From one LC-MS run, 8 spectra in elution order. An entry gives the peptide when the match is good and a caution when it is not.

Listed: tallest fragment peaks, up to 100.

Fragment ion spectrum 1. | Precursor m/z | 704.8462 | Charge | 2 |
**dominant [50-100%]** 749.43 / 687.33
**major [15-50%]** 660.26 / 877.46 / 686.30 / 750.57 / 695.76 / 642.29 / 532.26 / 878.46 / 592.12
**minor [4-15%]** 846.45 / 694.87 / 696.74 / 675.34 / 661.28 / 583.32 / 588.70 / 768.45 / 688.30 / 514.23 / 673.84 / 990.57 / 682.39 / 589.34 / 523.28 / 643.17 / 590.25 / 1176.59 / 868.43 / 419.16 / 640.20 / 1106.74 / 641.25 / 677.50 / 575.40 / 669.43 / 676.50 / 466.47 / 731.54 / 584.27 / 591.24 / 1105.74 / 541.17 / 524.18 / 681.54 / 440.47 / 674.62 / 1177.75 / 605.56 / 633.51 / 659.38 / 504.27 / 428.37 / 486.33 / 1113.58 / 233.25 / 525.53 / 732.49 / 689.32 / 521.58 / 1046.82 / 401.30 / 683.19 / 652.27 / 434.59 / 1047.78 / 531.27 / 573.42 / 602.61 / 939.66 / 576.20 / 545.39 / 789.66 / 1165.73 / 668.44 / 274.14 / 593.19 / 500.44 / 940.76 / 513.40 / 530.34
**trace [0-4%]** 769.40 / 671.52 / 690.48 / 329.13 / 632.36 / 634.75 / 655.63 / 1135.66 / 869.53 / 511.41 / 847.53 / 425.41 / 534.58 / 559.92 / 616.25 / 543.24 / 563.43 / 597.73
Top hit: TMADIQPEGPPPR
Match confidence: 99%
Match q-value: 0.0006
Peak assignments: 233.25 (b2+) | 419.16 (b4+) | 504.27 (a5+) | 514.23 (b5-H2O+) | 523.28 (y5+) | 532.26 (b5+) | 632.36 (a6+) | 642.29 (b6-H2O+) | 652.27 (y6+) | 660.26 (b6+) | 661.28 (b6+ isotope) | 695.76 (p-H2O++) | 749.43 (y7+) | 750.57 (y7+ isotope) | 868.43 (b8-H2O+) | 877.46 (y8+) | 878.46 (y8+ isotope) | 990.57 (y9+) | 1176.59 (y11+) | 1177.75 (y11+ isotope)

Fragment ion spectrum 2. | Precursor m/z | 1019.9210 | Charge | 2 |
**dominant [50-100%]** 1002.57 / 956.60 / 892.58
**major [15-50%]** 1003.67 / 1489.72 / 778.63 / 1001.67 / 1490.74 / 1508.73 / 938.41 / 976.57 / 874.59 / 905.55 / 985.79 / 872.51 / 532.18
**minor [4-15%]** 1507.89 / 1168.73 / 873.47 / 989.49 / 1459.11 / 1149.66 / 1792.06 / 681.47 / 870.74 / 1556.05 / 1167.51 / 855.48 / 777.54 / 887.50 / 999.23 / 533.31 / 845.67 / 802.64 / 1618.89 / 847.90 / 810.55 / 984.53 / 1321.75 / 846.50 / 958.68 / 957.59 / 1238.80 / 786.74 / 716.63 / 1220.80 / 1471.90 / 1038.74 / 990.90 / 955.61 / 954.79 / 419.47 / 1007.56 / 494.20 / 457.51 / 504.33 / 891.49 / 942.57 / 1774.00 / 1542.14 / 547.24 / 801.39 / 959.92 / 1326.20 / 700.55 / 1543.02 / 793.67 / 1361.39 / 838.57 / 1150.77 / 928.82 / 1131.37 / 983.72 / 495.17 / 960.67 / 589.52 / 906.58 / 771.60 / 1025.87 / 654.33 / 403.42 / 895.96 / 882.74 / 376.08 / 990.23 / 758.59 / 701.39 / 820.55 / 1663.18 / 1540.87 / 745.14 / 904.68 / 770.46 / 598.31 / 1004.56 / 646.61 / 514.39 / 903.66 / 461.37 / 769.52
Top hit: AAEMEPATAEETGAESSGATE
Match confidence: 45%
Runners-up: something unlisted (55%)
Peak assignments: 403.42 (b4+) | 504.33 (a5+) | 514.39 (b5-H2O+) | 532.18 (b5+) | 700.55 (b7+) | 801.39 (b8+) | 872.51 (b9+) | 891.49 (y10-H2O+) | 1001.67 (b10+) | 1038.74 (y11+) | 1149.66 (y12-H2O+) | 1150.77 (y12-H2O+ isotope) | 1167.51 (y12+) | 1238.80 (y13+) | 1321.75 (y14-H2O+) | 1507.89 (y16+) | 1618.89 (y17-H2O+)

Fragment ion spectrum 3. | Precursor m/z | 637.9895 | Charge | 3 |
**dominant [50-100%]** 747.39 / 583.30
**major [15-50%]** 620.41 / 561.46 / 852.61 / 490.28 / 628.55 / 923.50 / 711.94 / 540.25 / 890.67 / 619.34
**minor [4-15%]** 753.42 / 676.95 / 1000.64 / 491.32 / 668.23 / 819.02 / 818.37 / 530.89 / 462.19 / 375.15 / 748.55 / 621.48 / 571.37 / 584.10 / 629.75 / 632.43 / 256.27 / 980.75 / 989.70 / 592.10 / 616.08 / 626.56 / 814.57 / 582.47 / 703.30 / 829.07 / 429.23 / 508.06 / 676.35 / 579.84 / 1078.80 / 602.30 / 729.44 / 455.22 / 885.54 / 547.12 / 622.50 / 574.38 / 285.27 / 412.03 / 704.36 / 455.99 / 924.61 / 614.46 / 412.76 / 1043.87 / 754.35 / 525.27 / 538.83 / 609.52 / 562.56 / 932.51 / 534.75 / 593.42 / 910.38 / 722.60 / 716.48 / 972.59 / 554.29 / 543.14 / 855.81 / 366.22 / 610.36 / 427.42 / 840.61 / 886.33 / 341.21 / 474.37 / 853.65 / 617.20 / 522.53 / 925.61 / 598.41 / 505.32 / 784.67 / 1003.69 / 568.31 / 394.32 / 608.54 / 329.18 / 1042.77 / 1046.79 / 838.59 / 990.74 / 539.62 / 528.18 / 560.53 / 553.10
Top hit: AIAPNTNAVAGNADAADVTR
Match confidence: 99%
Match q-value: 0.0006 | Cleavage: one end was not made by the enzyme
Peak assignments: 256.27 (b3+) | 375.15 (y3+) | 462.19 (b10++) | 490.28 (y4+) | 491.32 (y4+ isotope) | 530.89 (y11++) | 561.46 (y5+) | 562.56 (y5+ isotope) | 568.31 (b6+) | 571.37 (y12-H2O++) | 583.30 (b13++) | 616.08 (y13++) | 632.43 (y6+) | 711.94 (b16++) | 747.39 (y7+) | 748.55 (y7+ isotope) | 753.42 (b8+) | 754.35 (b8+ isotope) | 818.37 (y8+) | 819.02 (b18++) | 829.07 (y17++) | 852.61 (b9+) | 853.65 (b9+ isotope) | 923.50 (b10+) | 924.61 (b10+ isotope) | 932.51 (y9+)

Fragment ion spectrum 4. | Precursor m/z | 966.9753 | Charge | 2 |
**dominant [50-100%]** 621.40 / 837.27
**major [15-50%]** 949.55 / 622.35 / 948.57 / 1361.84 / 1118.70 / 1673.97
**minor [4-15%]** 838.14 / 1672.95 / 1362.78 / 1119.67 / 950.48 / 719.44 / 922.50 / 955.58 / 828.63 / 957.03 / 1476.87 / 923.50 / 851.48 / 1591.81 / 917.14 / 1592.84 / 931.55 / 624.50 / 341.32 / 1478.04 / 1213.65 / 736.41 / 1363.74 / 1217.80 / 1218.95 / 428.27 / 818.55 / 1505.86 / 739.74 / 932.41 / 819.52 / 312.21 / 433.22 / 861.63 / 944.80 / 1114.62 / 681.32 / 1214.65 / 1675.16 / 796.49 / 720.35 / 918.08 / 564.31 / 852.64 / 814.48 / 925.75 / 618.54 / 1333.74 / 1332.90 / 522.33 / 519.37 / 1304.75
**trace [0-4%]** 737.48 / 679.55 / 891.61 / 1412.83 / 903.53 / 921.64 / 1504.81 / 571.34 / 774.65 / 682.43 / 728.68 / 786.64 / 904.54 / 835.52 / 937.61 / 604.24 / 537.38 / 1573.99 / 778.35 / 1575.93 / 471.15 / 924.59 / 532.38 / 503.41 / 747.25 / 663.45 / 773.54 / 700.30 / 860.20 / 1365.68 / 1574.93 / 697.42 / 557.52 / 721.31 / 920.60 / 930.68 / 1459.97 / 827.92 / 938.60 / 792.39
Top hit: VC[Carbamidomethyl]PVDGSVYHVYQSPPK with an M+1 precursor
Match confidence: 99%
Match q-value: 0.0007
Peak assignments: 341.32 (y3+) | 571.34 (b5+) | 697.42 (b7-H2O+) | 719.44 (y6+) | 720.35 (y6+ isotope) | 796.49 (b8-H2O+) | 814.48 (b8+) | 818.55 (y7+) | 837.27 (y15++) | 937.61 (y8-H2O+) | 949.55 (a9+) | 955.58 (y8+) | 1114.62 (b10+) | 1118.70 (y9+) | 1119.67 (y9+ isotope) | 1213.65 (b11+) | 1214.65 (b11+ isotope) | 1217.80 (y10+) | 1304.75 (y11+) | 1361.84 (y12+) | 1362.78 (y12+ isotope) | 1476.87 (y13+) | 1478.04 (y13+ isotope) | 1504.81 (b13+) | 1575.93 (y14+) | 1591.81 (b14+) | 1592.84 (b14+ isotope) | 1672.95 (y15+) | 1673.97 (y15+ isotope)

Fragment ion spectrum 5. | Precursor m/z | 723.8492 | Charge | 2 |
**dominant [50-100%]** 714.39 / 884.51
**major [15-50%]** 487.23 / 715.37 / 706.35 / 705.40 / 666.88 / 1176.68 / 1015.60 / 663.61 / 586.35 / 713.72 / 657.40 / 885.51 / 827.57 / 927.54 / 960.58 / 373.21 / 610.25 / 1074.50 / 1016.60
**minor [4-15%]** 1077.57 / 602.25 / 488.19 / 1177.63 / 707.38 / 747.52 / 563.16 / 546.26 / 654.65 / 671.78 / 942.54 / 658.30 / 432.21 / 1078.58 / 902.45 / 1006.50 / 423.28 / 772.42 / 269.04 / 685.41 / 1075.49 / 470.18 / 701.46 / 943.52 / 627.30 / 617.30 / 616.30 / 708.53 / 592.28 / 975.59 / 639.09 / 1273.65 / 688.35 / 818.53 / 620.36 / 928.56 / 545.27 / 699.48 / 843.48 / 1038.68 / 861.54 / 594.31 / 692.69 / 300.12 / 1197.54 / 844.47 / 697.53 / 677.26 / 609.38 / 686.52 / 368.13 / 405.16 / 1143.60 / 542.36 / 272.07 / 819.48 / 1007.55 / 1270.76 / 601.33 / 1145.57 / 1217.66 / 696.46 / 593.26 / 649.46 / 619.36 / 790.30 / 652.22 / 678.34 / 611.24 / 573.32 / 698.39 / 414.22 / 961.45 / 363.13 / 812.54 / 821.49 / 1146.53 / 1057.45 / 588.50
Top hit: MGDGAMGLGAVNPTR
Match confidence: 99%
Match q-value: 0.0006 | Cleavage: one end was not made by the enzyme
Peak assignments: 373.21 (y3+) | 432.21 (b5+) | 487.23 (y4+) | 488.19 (y4+ isotope) | 545.27 (b6-H2O+) | 563.16 (b6+) | 586.35 (y5+) | 592.28 (a7+) | 602.25 (b7-H2O+) | 620.36 (b7+) | 657.40 (y6+) | 658.30 (y6+ isotope) | 696.46 (y7-H2O+) | 714.39 (y7+) | 772.42 (b9-H2O+) | 790.30 (b9+) | 827.57 (y8+) | 884.51 (y9+) | 885.51 (y9+ isotope) | 942.54 (b11-H2O+) | 960.58 (b11+) | 961.45 (b11+ isotope) | 1015.60 (y10+) | 1016.60 (y10+ isotope) | 1057.45 (b12-NH3+) | 1074.50 (b12+) | 1075.49 (b12+ isotope)

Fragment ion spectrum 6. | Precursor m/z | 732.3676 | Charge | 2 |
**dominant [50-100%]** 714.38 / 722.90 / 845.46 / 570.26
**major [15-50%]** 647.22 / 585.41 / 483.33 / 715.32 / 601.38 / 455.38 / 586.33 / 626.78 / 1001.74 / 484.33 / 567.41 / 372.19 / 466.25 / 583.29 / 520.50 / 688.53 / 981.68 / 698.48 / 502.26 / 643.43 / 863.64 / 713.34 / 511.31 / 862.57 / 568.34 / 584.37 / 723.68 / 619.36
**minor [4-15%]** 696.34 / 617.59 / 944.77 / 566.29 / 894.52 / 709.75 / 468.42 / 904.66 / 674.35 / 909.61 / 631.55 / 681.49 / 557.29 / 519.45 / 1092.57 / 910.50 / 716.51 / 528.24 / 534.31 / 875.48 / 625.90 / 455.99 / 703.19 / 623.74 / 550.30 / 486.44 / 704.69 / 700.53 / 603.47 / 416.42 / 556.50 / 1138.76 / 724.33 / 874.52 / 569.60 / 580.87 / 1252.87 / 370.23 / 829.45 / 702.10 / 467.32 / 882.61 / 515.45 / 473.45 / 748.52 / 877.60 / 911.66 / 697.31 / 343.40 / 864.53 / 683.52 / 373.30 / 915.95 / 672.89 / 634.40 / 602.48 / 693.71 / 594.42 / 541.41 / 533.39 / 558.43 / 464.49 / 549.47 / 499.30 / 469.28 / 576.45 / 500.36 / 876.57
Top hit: EFNEVFQPTPGAK
Match confidence: 99%
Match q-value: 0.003 | Cleavage: one end was not made by the enzyme
Peak assignments: 372.19 (y4+) | 502.26 (b4-H2O+) | 570.26 (y6+) | 594.42 (y11++) | 601.38 (b5-H2O+) | 602.48 (b5-H2O+ isotope) | 619.36 (b5+) | 698.48 (y7+) | 722.90 (p-H2O++) | 748.52 (b6-H2O+) | 845.46 (y8+) | 894.52 (b7+) | 1092.57 (b9+)

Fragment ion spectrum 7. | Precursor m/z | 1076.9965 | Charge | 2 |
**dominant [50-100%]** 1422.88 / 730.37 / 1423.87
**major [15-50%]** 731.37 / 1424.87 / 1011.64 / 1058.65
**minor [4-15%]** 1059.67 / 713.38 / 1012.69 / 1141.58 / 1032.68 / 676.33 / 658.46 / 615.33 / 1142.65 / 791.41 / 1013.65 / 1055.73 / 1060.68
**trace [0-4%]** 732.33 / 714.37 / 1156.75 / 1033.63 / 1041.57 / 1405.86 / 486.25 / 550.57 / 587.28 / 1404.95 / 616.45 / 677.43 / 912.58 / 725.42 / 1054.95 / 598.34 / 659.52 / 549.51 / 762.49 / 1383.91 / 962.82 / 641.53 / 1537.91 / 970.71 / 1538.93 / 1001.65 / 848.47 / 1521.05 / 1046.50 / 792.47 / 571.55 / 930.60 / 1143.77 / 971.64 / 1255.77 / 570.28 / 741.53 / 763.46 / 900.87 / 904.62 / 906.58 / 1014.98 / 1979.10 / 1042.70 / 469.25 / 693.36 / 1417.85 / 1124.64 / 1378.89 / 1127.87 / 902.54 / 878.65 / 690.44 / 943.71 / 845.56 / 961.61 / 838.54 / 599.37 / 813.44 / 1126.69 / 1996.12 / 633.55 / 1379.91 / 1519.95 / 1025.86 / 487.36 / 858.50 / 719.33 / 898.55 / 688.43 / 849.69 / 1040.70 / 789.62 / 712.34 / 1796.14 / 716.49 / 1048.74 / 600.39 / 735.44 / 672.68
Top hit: no peptide assigned

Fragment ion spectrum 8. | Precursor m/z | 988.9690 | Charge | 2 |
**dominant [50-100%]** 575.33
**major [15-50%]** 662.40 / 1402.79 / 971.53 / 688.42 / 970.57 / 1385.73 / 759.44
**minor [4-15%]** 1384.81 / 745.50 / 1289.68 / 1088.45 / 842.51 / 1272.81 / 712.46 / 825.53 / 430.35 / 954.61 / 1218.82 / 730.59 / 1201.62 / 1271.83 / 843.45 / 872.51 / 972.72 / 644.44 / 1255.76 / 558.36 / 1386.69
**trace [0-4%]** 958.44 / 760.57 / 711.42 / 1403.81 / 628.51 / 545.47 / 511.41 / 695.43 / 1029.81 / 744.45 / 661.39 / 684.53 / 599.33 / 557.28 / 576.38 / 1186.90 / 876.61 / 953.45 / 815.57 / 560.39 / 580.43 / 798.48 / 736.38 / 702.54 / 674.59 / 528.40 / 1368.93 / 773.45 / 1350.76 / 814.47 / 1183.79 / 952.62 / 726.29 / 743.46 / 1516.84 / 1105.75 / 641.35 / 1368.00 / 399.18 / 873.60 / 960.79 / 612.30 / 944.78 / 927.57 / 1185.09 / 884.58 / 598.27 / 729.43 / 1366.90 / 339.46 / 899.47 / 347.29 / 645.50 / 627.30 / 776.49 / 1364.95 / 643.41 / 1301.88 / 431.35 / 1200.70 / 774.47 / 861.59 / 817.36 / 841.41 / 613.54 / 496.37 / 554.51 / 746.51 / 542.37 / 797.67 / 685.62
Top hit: QATC[Carbamidomethyl]NTDSNLLAIPESSR
Match confidence: 90%
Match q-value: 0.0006 | Cleavage: one end was not made by the enzyme
Peak assignments: 575.33 (y5+ or b5+) | 688.42 (y6+) | 759.44 (y7+) | 760.57 (y7+ isotope) | 872.51 (y8+) | 873.60 (y8+ isotope) | 1088.45 (b10-NH3+) | 1201.62 (b11-NH3+) | 1289.68 (b12+) | 1384.81 (y13-H2O+ or b13-H2O+) | 1385.73 (b13-NH3+ or y13-NH3+) | 1402.79 (y13+) | 1403.81 (y13+ isotope) | 1516.84 (y14+)

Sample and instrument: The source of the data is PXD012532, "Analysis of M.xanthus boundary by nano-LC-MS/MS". The analysed material came from Myxococcus xanthus DK 1622. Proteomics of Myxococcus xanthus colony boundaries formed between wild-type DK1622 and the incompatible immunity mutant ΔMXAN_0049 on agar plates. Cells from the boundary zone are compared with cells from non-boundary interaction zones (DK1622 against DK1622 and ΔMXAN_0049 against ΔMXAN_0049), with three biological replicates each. Sample details: strain: DK1622; material: colony cells from interaction zone; medium: CTT agar (1.5%); pairing: wild type with wild type (non-boundary); genotype: wild type. Proteins were cut into peptides with trypsin. Instrument: LTQ Orbitrap Velos, CID. Fragment tolerance: 0.5 m/z.